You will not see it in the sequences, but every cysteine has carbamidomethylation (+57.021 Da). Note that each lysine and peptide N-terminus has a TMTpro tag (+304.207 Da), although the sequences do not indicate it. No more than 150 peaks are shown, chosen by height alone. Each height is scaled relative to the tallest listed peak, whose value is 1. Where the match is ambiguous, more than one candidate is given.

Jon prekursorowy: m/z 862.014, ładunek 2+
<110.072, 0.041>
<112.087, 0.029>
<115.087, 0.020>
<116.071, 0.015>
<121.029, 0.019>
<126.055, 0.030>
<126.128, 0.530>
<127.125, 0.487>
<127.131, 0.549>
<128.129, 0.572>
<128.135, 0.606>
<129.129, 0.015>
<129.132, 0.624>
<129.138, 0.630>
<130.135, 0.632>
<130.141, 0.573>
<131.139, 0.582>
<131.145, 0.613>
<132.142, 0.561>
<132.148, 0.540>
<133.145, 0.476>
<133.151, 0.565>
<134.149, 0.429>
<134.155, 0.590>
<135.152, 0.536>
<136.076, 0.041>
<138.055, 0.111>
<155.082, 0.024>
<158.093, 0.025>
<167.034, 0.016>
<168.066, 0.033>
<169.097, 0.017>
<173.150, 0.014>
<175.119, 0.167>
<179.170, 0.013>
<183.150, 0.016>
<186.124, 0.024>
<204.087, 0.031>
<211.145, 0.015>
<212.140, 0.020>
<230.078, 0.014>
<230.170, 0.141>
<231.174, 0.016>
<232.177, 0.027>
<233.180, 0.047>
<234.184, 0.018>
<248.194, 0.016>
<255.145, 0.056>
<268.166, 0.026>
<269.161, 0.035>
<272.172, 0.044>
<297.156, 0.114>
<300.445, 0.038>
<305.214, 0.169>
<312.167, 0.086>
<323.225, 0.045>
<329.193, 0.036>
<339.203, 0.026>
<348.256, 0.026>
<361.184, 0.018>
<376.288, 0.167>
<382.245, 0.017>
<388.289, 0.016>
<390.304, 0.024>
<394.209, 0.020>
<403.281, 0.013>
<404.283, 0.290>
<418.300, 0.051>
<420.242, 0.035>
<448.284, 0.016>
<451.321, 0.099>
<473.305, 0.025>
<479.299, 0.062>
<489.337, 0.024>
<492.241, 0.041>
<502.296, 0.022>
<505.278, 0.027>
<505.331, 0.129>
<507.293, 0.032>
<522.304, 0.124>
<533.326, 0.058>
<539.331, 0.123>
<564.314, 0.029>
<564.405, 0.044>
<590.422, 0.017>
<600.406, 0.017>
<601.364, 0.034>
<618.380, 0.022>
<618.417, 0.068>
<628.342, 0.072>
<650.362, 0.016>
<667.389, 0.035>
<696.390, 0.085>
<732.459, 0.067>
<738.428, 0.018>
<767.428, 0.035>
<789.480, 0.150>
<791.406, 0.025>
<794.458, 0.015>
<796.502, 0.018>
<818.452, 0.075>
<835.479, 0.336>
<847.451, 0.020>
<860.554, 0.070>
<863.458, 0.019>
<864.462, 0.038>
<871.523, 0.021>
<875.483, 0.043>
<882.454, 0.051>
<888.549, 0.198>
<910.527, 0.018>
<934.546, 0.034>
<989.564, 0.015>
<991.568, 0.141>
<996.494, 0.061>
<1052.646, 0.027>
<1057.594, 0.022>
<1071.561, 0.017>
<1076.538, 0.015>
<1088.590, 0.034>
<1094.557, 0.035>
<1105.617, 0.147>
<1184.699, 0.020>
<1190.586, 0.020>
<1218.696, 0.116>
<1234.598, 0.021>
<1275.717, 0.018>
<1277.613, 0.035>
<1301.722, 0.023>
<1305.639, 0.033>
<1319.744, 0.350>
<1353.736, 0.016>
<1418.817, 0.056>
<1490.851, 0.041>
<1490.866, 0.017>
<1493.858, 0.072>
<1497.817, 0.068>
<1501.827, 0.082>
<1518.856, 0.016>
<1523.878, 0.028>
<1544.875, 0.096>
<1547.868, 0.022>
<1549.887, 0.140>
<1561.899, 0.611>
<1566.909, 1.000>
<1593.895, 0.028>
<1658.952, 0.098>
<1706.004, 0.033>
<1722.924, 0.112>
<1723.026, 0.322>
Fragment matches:
112.087  Imm-R-NH3
126.128  reporter
127.125  reporter
127.131  reporter
128.129  reporter
128.135  reporter
129.129  reporter
129.132  reporter
129.138  reporter
130.135  reporter
130.141  reporter
131.139  reporter
131.145  reporter
132.142  reporter
132.148  reporter
133.145  reporter
133.151  reporter
134.149  reporter
134.155  reporter
135.152  reporter
158.093  y1-NH3+
175.119  y1+
255.145  y2-NH3+
268.166  int. VPA
272.172  y2+
297.156  int. PAQ
305.214  intact tag
312.167  y3-NH3+
329.193  y3+
339.203  int. QPL
376.288  a1+
394.209  int. PAQP
404.283  b1+
505.331  b2+
507.293  int. PAQPL
522.304  y5-NH3+
539.331  y5+
564.314  int. PAQPLG
590.422  a3+
600.406  b3-H2O+
618.417  b3+
650.362  y6-NH3+
667.389  y6+
732.459  b4+
738.428  y7+
789.480  b5+
818.452  y8-NH3+
835.479  y8+
860.554  a6+
871.523  b6-NH3+
888.549  b6+
934.546  y9+
991.568  y10+
1088.590  y11-NH3+
1105.617  y11+
1184.699  b9+
1218.696  y12+
1319.744  y13+
1723.026  prec+
Peptide candidates:
#1 VTLNGVPAQPLGPR | almost certain
Matched intensity: 74%
Backbone bonds with an ion: 12 of 13
Protein match: Intercellular adhesion molecule 1 (ICAM1, P05362)
Residues: 340-353
Residues the ladder does not order: P10-L11

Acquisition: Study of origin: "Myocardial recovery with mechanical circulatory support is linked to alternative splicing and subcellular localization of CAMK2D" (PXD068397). This sample is of Homo sapiens origin. The protease used was trypsin. The measurements were made on Q Exactive HF-X. The peak lists were processed by MaxQuant, which moves fragments of known charge to their 1+ m/z.